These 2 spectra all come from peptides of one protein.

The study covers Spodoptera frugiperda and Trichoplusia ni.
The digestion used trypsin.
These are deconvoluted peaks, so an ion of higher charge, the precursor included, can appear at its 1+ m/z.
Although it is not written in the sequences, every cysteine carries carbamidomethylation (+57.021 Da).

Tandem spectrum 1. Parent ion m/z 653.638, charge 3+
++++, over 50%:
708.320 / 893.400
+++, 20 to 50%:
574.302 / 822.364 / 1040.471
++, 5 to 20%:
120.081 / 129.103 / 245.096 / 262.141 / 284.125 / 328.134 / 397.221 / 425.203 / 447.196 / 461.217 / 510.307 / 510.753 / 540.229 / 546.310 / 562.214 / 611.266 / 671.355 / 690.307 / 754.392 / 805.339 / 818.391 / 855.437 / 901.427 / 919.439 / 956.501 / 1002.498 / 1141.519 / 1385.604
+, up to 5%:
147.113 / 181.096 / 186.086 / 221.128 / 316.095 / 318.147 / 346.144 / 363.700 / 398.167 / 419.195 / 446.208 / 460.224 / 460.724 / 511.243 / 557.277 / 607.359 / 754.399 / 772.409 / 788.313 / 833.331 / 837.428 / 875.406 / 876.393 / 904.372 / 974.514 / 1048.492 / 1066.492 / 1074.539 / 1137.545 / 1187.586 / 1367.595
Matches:
* KQGM[+15.9949]LPM[+15.9949]TFANPADYDK	firm, 99%
Annotation:
* 708.320 = y6
* 893.400 = y8
* 574.302 = b5
* 822.364 = y7
* 1040.471 = y9
* 1141.519 = y10
* 818.391 = b7
* 120.081 = b2-18(2+)
* 901.427 = b8-18
* 562.214 = internal-PADYD
* 919.439 = b8
* 425.203 = y3
* 540.229 = y4
* 129.103 = y1-18
* 671.355 = b6
* 855.437 = b8-64
* 284.125 = internal-PAD
* 611.266 = y5
* 245.096 = internal-PM[+15.9949]
* 510.307 = b5-64
* 461.217 = b4
* 328.134 = internal-PM[+15.9949]T-18
* 690.307 = y6-18
* 805.339 = y7-17
* 754.392 = b7-64
* 546.310 = a5
* 1385.604 = y12
* 397.221 = b4-64
* 262.141 = y2
* 346.144 = internal-PM[+15.9949]T
* 147.113 = y1
* 446.208 = internal-QGM[+15.9949]L
* 318.147 = internal-GM[+15.9949]L
* 607.359 = b6-64
* 1367.595 = y12-18
* 1137.545 = b10
* 1048.492 = b9-18
* 1187.586 = b11-64
* 557.277 = b5-17
* 186.086 = internal-QG
* 398.167 = internal-NPAD
* 460.724 = b8(2+) iso1
* 460.224 = b8(2+)

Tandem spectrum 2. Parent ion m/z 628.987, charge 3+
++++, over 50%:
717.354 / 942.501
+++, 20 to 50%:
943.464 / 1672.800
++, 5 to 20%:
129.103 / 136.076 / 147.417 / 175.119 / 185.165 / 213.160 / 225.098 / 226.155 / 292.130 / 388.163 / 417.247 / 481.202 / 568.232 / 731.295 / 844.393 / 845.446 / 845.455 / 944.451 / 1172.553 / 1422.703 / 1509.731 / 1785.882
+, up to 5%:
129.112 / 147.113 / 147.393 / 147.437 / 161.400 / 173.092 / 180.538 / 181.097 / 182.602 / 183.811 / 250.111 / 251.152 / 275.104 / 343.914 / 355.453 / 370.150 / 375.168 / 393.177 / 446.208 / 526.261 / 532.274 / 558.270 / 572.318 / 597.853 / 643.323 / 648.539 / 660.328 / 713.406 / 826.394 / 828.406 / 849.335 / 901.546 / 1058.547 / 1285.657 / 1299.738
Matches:
* VLYSHLDDPKGQDIER	firm, 99%
Annotation:
* 942.501 = y8
* 717.354 = y6
* 1672.800 = y14
* 943.464 = b8
* 1422.703 = y12
* 185.165 = a2
* 1509.731 = y13
* 845.446 = y7
* 136.076 = Imm-Y
* 1172.553 = y10
* 481.202 = internal-HLDD
* 226.155 = internal-PK
* 213.160 = b2
* 388.163 = internal-YSH
* 225.098 = internal-SH
* 1785.882 = y15
* 175.119 = y1
* 417.247 = y3
* 643.323 = y11(2+)
* 370.150 = internal-YSH-18
* 1285.657 = y11
* 532.274 = y4
* 660.328 = y5
* 251.152 = internal-HL
* 558.270 = y14(3+)
* 713.406 = b6
* 526.261 = internal-PKGQD
* 129.112 = Imm-R

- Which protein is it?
  Aconitate hydratase, mitochondrial (LOC113494725, A0A7E5VL02, Trichoplusia ni).

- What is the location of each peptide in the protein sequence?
  VLYSHLDDPKGQDIER (75-90), KQGMLPMTFANPADYDK (707-723).

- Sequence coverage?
  33/788 residues (4%).